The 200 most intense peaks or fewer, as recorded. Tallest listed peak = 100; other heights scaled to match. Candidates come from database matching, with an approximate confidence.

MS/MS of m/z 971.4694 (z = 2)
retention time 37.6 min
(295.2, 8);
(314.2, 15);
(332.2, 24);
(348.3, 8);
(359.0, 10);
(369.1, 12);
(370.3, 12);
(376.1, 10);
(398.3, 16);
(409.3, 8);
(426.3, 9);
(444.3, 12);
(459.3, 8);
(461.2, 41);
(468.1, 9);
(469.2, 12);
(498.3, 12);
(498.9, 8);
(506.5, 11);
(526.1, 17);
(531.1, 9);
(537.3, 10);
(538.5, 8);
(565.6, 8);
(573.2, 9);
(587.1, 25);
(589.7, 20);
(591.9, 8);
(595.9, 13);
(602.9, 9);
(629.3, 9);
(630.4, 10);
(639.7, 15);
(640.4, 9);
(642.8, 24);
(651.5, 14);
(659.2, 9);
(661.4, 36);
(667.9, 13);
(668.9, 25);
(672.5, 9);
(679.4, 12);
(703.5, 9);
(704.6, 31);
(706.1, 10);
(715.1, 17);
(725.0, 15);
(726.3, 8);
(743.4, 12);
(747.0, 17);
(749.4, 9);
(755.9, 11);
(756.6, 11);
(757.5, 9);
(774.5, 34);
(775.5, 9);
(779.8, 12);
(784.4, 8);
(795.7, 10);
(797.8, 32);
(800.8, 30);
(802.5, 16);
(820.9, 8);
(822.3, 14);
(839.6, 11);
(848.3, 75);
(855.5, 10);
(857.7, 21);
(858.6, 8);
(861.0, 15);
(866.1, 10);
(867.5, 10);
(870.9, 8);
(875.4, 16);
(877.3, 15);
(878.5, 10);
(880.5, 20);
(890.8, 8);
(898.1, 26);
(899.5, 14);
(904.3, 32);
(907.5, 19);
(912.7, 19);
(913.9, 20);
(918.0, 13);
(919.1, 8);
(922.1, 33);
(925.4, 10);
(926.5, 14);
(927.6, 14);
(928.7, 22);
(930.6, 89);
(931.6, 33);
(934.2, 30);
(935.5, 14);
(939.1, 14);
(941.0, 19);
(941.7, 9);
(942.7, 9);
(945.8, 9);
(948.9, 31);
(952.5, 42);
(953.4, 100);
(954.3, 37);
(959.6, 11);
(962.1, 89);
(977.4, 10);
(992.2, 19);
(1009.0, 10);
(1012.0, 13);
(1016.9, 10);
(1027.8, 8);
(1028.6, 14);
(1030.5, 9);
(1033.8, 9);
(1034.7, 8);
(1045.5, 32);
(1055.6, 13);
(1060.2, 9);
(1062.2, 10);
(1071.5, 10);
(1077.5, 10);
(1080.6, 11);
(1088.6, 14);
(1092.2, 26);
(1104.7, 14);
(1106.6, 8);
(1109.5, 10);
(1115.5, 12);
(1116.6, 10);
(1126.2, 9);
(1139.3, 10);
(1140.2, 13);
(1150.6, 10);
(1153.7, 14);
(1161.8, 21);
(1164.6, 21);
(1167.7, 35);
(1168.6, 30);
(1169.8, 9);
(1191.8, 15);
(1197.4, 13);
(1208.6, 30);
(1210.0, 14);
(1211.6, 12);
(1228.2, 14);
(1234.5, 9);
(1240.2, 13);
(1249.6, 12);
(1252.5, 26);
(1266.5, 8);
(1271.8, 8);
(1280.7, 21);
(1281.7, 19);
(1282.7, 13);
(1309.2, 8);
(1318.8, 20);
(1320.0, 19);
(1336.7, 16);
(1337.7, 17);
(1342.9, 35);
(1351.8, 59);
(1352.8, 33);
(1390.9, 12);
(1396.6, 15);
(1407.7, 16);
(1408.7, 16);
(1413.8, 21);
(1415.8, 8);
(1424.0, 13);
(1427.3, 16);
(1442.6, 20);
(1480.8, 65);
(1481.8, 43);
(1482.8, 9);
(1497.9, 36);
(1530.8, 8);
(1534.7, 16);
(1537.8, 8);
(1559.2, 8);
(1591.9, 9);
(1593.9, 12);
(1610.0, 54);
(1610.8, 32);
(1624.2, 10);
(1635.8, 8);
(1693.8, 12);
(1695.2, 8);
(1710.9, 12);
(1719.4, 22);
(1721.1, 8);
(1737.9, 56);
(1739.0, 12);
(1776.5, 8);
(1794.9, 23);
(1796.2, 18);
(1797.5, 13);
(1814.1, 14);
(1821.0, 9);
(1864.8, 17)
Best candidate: VFTWAQ[+0.9840]YDRIAEEQGK, more likely than not, 70%; alternatively VFTWAQYDRIAEEQGK selected as M+1, less likely, 15%; alternatively something unlisted, less likely, 15%
Deamidation and a 13C precursor both add about 1 Da.
From protein: Isocitrate dehydrogenase [NADP] (icd, P39126)
Annotation for the leading candidate: 930.6 -> y8, 962.1 -> prec-H2O^2, 461.2 -> y4, 661.4 -> y6, 774.5 -> y7, 922.1 -> y15^2, 931.6 -> y8 iso1, 1045.5 -> y9, 797.8 -> y13^2, 1208.6 -> y10, 332.2 -> y3, 880.5 -> b7-NH3, 1337.7 -> y11, 1408.7 -> y12, 314.2 -> y3-H2O, 444.3 -> y4-NH3, 1150.6 -> b9-H2O, 775.5 -> y7 iso1, 348.3 -> b3

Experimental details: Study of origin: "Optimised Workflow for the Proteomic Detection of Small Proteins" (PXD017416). In terms of species, the sample is from Bacillus subtilis subsp. subtilis str. 168. Sample details: strain: 168 trp+; material: cells (intracellular proteins); extract: Lys-C digest; method: LTQ Orbitrap Elite, CID. The spectra were recorded with CID fragmentation. MS2 resolution: low (0.5 m/z tolerance).